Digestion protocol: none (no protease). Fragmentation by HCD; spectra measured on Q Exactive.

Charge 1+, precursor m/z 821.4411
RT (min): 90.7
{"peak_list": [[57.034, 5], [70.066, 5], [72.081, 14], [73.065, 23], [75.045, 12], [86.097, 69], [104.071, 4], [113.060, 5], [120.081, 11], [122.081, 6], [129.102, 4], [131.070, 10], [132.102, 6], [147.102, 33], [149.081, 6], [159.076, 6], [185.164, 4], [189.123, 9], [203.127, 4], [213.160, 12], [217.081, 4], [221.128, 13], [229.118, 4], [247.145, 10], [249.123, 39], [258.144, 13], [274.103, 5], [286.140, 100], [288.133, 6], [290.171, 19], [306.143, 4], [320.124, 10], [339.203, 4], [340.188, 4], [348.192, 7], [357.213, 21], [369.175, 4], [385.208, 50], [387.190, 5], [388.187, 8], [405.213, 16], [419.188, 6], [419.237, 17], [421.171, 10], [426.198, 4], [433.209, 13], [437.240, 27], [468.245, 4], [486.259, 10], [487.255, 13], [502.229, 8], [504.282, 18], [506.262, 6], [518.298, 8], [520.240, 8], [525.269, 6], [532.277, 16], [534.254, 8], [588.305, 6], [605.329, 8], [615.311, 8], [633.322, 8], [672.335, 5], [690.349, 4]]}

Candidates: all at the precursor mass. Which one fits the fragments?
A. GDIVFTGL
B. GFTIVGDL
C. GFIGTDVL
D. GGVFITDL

The answer is A.

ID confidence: high, 98%
Fragment annotation: imm. V at 72.081, imm. L/I at 86.097, imm. F at 120.081, y1 at 132.102, int. TG at 159.076, int. IV-CO at 185.164, y2 at 189.123, int. IV at 213.160, int. FT-CO at 221.128, int. DI at 229.118, int. VF at 247.145, int. FT at 249.123, a3 at 258.144, b3 at 286.140, int. FTG-H2O at 288.133, y3 at 290.171, int. FTG at 306.143, int. VFT at 348.192, a4 at 357.213, b4 at 385.208, int. VFTG at 405.213, y4 at 437.240, a5 at 504.282, y5-H2O at 518.298, b5 at 532.277, a6 at 605.329, b6-H2O at 615.311, b6 at 633.322, b7-H2O at 672.335, b7 at 690.349